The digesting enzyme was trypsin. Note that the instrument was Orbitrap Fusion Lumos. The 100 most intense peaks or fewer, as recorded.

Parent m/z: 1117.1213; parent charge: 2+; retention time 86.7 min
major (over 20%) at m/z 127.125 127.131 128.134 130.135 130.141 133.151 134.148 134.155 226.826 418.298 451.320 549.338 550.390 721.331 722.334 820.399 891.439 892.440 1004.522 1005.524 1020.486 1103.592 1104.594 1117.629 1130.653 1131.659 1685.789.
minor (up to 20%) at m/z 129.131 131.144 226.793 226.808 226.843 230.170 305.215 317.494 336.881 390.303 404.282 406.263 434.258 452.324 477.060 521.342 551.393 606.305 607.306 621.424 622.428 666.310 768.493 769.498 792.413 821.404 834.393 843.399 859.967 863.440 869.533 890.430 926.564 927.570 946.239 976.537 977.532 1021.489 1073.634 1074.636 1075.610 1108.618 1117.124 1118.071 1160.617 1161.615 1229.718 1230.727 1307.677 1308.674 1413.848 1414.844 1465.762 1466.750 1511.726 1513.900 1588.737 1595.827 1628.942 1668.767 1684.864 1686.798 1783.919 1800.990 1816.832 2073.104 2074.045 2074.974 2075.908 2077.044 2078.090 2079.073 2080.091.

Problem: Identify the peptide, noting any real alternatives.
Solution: (+304.21)-EGDDVALVGFGTFAVK(+304.21)
Estimated confidence: high, 99%

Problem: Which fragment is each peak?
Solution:
mz,ion
127.125,reporter
127.131,reporter
128.134,reporter
129.131,reporter
130.135,reporter
130.141,reporter
131.144,reporter
133.151,reporter
134.148,reporter
134.155,reporter
305.215,tag ion
406.263,a1
434.258,b1
451.320,y1
452.324,y1 M+1
550.390,y2
551.393,y2 M+1
606.305,b3
607.306,b3 M+1
621.424,y3
622.428,y3 M+1
721.331,b4
722.334,b4 M+1
768.493,y4
769.498,y4 M+1
820.399,b5
821.404,b5 M+1
863.440,a6
869.533,y5
891.439,b6
892.440,b6 M+1
926.564,y6
927.570,y6 M+1
1004.522,b7
1005.524,b7 M+1
1073.634,y7
1103.592,b8
1104.594,b8 M+1
1108.618,parent-17(2+)
1117.124,parent(2+)
1130.653,y8
1131.659,y8 M+1
1160.617,b9
1161.615,b9 M+1
1229.718,y9
1230.727,y9 M+1
1307.677,b10
1308.674,b10 M+1
1413.848,y11
1414.844,y11 M+1
1465.762,b12

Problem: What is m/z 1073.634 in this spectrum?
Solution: At m/z 1073.634 the ion is y7, which denotes the last 7 residues (FGTFAVK), charge 1+.

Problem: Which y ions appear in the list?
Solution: y1, y2, y3, y4, y5, y6, y7, y8, y9 and y11.

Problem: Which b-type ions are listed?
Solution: b1, b3, b4, b5, b6, b7, b8, b9, b10 and b12.